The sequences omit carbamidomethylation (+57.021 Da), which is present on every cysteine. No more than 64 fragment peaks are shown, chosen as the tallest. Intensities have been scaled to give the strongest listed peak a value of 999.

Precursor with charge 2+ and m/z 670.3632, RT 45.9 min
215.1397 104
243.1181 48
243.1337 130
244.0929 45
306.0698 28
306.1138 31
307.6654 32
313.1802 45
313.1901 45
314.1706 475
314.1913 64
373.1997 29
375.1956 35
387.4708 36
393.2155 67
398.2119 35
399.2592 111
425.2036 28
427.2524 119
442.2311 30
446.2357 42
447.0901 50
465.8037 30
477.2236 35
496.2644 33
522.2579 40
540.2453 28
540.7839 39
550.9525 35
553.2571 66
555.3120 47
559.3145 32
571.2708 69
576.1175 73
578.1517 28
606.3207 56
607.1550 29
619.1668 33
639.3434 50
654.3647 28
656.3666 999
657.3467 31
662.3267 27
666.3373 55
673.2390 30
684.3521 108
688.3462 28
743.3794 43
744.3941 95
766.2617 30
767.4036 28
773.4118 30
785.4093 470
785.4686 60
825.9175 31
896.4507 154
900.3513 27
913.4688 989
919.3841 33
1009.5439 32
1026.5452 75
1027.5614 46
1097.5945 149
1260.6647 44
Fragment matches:
y3 +AER 375.1956
y4 +A 446.2357
y5 +L 559.3145
y6 +P 656.3666
y7 +E 785.4093
y7^2+ 393.2155
y8 +Q 913.4688
y9 +I 1026.5452
y10 +A 1097.5945
b2 +LE 243.1337
b3 +A 314.1706
b4 +I 427.2524
b5 +Q 555.3120
b6 +E 684.3521
y6-17 639.3434
y7-18 767.4036
y8-17 896.4507
y9-17 1009.5439
y10-17^2+ 540.7839
b6-18 666.3373
a2 215.1397
a4 399.2592
Candidate peptides:
1. LEAIQEPLAAER - 0.99
Modified residues: none
Chemical formula: C58H98N16O20
Calculated monoisotopic mass: 1338.7143 Da
Mass error: -1.9 ppm
Backbone bonds with an ion: 8 of 11
From protein: Paralemmin 3 (PALM3, A0A3Q1LZW1)
Residues: 501-512
Organism: Bos taurus
Observed mass: 1338.712 Da

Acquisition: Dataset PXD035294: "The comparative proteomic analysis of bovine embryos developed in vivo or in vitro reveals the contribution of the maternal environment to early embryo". Sample source (organism): Bos taurus. The proteins were cleaved with trypsin. The mass spectrometer was timsTOF.